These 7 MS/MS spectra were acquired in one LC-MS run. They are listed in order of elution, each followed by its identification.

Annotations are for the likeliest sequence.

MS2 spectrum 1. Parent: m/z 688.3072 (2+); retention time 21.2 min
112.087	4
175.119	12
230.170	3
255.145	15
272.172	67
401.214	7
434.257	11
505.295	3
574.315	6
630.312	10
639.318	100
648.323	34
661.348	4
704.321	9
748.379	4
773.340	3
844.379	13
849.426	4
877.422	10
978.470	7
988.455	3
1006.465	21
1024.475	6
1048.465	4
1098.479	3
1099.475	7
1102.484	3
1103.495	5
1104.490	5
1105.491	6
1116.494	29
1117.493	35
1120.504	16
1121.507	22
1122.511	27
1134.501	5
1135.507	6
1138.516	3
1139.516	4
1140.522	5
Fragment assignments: 175.119 is y1 +R | 272.172 is y2 +P | 401.214 is y3 +E | 704.321 is y6 +SSE | 434.257 is b1 +(tmtpro)-E | 505.295 is b2 +A | 255.145 is y2-NH3 | 773.340 is y7-H3PO4 | 844.379 is y8-H3PO4 | 574.315 is b3-H3PO4 | 661.348 is b4-H3PO4 | 748.379 is b5-H3PO4 | 877.422 is b6-H3PO4 | 1006.465 is b7-H3PO4 | 639.318 is prec-H3PO4(2+) | 112.087 is immonium R-NH3
Proposed peptide: (tmtpro)-EAS(ph)SSEEPR (0.98)
Mass error: +0.7 ppm; From protein: NK-tumor recognition protein (NKTR, P30414); Protein's organism: Homo sapiens; Precursor neutral mass: 1374.600 Da

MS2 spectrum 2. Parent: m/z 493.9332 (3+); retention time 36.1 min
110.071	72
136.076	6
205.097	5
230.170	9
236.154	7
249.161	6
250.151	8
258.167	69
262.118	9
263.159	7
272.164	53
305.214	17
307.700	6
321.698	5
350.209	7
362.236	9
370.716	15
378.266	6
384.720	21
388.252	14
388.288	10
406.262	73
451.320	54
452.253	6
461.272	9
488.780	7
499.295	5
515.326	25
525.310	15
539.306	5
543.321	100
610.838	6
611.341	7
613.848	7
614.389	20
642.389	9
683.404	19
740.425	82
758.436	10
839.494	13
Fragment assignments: 451.320 is y1 +K(tmtpro) | 614.389 is y2 +Y | 406.262 is b1 +(tmtpro)-T | 543.321 is b2 +H | 272.164 is b2(2+) | 642.389 is b3 +V | 321.698 is b3(2+) | 350.209 is b4(2+) +G | 683.404 is y3-H3PO4 | 740.425 is y4-H3PO4 | 370.716 is y4-H3PO4(2+) | 839.494 is y5-H3PO4 | 488.780 is y6-H3PO4(2+) | 525.310 is b2-H2O | 263.159 is b2-H2O(2+) | 384.720 is b5-H3PO4(2+) | 378.266 is a1 | 515.326 is a2 | 461.272 is prec-H3PO4(3+) | 110.071 is immonium H | 136.076 is immonium Y | 305.214 is tag ion
Proposed peptide: (tmtpro)-THVGS(ph)YK(tmtpro) (0.99)
Mass error: -0.1 ppm; From protein: G-rich sequence factor 1 (GRSF1, Q12849); Protein's organism: Homo sapiens; Precursor neutral mass: 1478.778 Da

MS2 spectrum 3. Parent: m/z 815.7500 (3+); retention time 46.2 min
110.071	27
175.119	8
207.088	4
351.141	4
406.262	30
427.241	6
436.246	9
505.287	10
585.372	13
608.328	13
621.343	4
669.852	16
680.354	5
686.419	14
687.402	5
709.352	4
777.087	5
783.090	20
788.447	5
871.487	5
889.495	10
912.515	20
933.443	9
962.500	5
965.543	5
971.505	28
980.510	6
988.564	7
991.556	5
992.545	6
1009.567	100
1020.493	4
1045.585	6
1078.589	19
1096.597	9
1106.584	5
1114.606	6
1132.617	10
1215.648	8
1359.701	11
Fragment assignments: 175.119 is y1 +R | 585.372 is y5 | 686.419 is y6 +T | 912.515 is y8 +PE | 1009.567 is y9 +P | 505.287 is y9(2+) | 1020.493 is y19(2+) | 406.262 is b1 +(tmtpro)-T | 687.402 is b4 +PPS | 788.447 is b5 +T | 889.495 is b6 +T | 988.564 is b7 +V | 1045.585 is b8 +G | 1132.617 is b9 +S | 991.556 is y9-H2O | 992.545 is y9-NH3 | 1078.589 is y10-H3PO4 | 1215.648 is y11-H3PO4 | 608.328 is y11-H3PO4(2+) | 1359.701 is y13-H3PO4 | 680.354 is y13-H3PO4(2+) | 971.505 is y19-H3PO4(2+) | 871.487 is b6-H2O | 1114.606 is b9-H2O | 669.852 is b11-H3PO4(2+) | 783.090 is prec-H3PO4(3+) | 110.071 is immonium H
Proposed peptide: (tmtpro)-TPPSTTVGSHS(ph)PPETPVLTR (0.99)
Mass error: +0.4 ppm; From protein: MYND-type zinc finger-containing chromatin reader ZMYND8 (ZMYND8, Q9ULU4); Protein's organism: Homo sapiens; Precursor neutral mass: 2444.228 Da

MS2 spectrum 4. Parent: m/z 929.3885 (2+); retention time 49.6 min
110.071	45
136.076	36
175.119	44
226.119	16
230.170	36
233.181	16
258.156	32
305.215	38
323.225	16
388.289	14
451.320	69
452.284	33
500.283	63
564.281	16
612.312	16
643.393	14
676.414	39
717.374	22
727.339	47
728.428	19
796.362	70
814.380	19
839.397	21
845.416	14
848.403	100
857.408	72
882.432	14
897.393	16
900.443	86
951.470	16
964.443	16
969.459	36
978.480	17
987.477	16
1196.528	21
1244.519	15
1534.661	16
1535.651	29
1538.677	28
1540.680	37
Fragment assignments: 175.119 is y1 +R | 564.281 is y4 +LEM(ox) | 964.443 is y8 | 452.284 is b1 +(tmtpro)-F | 612.312 is b2 +C(cam) | 727.339 is b3 +D | 258.156 is y2-CH4SO | 500.283 is y4-CH4SO | 900.443 is y8-CH4SO | 796.362 is b4-H3PO4 | 1196.528 is b8-H3PO4 | 897.393 is prec-CH4SO(2+) | 305.215 is tag ion
Proposed peptide: (tmtpro)-FC(cam)DS(ph)PTSDLEM(ox)R (0.90); or (tmtpro)-FC(cam)DSPTS(ph)DLEM(ox)R (0.05)
Too few site-determining ions to place the modification firmly.
Mass error: -1.2 ppm; From protein: Zinc finger protein 609 (ZNF609, O15014); Protein's organism: Homo sapiens; Precursor neutral mass: 1856.762 Da

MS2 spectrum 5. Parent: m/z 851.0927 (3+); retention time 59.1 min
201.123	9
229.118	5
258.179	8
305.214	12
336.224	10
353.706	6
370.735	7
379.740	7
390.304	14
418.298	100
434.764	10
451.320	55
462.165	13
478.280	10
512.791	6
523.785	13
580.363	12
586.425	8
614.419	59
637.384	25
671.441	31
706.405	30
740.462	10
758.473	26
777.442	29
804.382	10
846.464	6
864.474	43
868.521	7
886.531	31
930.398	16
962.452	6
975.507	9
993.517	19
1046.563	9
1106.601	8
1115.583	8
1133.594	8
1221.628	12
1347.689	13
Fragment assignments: 451.320 is y1 +K(tmtpro) | 580.363 is y2 +E | 637.384 is y3 +G | 804.382 is y4 +S(ph) | 962.452 is y6 +SA | 418.298 is b1 +(tmtpro)-L | 614.419 is b3 +PV | 671.441 is b4 +G | 758.473 is b5 +S | 886.531 is b6 +Q | 1046.563 is b7 +C(cam) | 1133.594 is b8 +S | 1347.689 is b10 +VD | 706.405 is y4-H3PO4 | 353.706 is y4-H3PO4(2+) | 777.442 is y5-H3PO4 | 864.474 is y6-H3PO4 | 993.517 is y7-H3PO4 | 1106.601 is y8-H3PO4 | 1221.628 is y9-H3PO4 | 740.462 is b5-H2O | 868.521 is b6-H2O | 1115.583 is b8-H2O | 390.304 is a1 | 586.425 is a3 | 201.123 is internal-DL-CO | 229.118 is internal-DL | 462.165 is internal-C(cam)SVD | 305.214 is tag ion
Proposed peptide: (tmtpro)-LPVGSQC(cam)SVDLESAS(ph)GEK(tmtpro) (0.99)
Mass error: +1.1 ppm; From protein: Tenascin (TNC, P24821); Protein's organism: Homo sapiens; Precursor neutral mass: 2550.256 Da

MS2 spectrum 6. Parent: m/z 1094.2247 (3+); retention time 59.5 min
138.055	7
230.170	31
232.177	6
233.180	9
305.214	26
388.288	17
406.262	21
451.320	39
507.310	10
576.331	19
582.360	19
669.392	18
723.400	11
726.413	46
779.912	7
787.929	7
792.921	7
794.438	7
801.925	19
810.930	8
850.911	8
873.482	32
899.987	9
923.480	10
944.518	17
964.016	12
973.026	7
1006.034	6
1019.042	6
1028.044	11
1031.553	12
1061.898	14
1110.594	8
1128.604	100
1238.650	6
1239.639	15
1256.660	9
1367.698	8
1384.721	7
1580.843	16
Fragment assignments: 451.320 is y1 +K(tmtpro) | 582.360 is y2 +M | 669.392 is y3 +S | 726.413 is y4 +G | 873.482 is y5 +F | 944.518 is y6 +A | 1031.553 is y7 +S | 1128.604 is y8 +P | 1256.660 is y9 +Q | 1384.721 is y10 +Q | 1580.843 is y12 +PV | 406.262 is b1 +(tmtpro)-T | 507.310 is b2 +T | 850.911 is b9(2+) | 1110.594 is y8-H2O | 1238.650 is y9-H2O | 1239.639 is y9-NH3 | 1367.698 is y10-NH3 | 576.331 is b3-H3PO4 | 723.400 is b4-H3PO4 | 794.438 is b5-H3PO4 | 923.480 is b6-H3PO4 | 801.925 is b9-H3PO4(2+) | 899.987 is b11-H3PO4(2+) | 964.016 is b12-H3PO4(2+) | 1028.044 is b13-H3PO4(2+) | 305.214 is tag ion
Proposed peptide: (tmtpro)-TTS(ph)FAESC(cam)K(tmtpro)PVQQPSAFGSMK(tmtpro) (0.98)
Mass error: +1.0 ppm; From protein: Glycogen synthase kinase-3 beta (GSK3B, P49841); Protein's organism: Homo sapiens; Precursor neutral mass: 3279.652 Da

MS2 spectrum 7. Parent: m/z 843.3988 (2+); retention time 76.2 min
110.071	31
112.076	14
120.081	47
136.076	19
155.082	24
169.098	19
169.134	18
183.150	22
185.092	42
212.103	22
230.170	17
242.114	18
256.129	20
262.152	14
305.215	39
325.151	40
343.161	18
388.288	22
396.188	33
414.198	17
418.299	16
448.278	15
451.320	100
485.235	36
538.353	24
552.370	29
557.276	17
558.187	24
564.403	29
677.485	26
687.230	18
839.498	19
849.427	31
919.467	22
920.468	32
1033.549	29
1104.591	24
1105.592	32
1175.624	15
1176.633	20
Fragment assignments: 262.152 is y2 +SR | 185.092 is b2 +(ac)-AA | 242.114 is b3 +G | 343.161 is b4 +T | 414.198 is b5 +A | 485.235 is b6 +A | 919.467 is y8-H3PO4 | 325.151 is b4-H2O | 396.188 is b5-H2O | 120.081 is immonium F
Proposed peptide: (ac)-AAGTAAALAFLS(ph)QESR (0.85)
Mass error: +0.5 ppm; From protein: Nucleoplasmin-3 (NPM3, O75607); Protein's organism: Homo sapiens; Precursor neutral mass: 1684.783 Da

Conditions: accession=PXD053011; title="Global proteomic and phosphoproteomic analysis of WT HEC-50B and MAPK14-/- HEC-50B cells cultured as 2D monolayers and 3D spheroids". The biological material was derived from Homo sapiens. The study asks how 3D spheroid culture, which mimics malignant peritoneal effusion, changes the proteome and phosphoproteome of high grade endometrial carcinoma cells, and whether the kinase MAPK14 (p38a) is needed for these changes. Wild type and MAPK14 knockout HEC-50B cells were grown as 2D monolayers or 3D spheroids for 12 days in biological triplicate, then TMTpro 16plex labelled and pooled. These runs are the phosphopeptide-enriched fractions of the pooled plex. The sample: strain: HEC-50B; material: cells; time: 12 days culture; extract: phosphopeptides (Fe-NTA enrichment); mixed conditions: wild type and MAPK14 knockout, 2D monolayer and 3D spheroid; fraction: 1. Proteins were subjected to digestion with trypsin. Instrument = Orbitrap Exploris 480; fragmentation = HCD.